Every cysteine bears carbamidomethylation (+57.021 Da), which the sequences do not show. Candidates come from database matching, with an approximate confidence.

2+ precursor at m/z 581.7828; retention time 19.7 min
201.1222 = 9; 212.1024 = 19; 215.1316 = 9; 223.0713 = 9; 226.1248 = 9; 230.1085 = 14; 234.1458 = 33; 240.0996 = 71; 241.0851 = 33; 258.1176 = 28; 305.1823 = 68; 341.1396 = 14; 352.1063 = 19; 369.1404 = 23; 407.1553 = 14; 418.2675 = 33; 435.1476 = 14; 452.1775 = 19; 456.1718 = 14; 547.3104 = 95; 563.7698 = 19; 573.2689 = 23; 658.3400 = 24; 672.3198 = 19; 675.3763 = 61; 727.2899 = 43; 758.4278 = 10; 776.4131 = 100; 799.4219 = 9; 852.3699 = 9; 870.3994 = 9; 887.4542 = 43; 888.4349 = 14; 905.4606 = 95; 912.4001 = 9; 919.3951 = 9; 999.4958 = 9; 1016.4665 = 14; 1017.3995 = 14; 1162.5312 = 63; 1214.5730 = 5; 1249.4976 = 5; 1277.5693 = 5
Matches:
#1 EQETQELASK | 0.99
Modifications: none
Calculated mass: 1161.5513 Da
Intensity explained: 67%
Neutral mass: 1161.551 Da
Residues whose order the peaks leave open: E1-Q2
Peaks accounted for: 776.4131 y7, 547.3104 y5, 905.4606 y8, 240.0996 b2-H2O, 305.1823 y3, 675.3763 y6, 727.2899 b6-H2O, 887.4542 y8-H2O, 234.1458 y2, 241.0851 b2-NH3, 418.2675 y4, 658.3400 y6-NH3, 369.1404 b3-H2O, 573.2689 precursor-NH3++, 888.4349 y8-NH3, 1016.4665 b9, 912.4001 b8-NH3

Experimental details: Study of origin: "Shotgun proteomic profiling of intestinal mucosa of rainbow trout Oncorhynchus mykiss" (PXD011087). Taxon: Oncorhynchus mykiss. The sample: material: posterior intestinal mucosa; treatment: mock exposure (sterile tryptic soya broth); time: 3 days post exposure; extract: FASP tryptic digest. Digestion protease: trypsin. Spectra were acquired on TripleTOF 5600.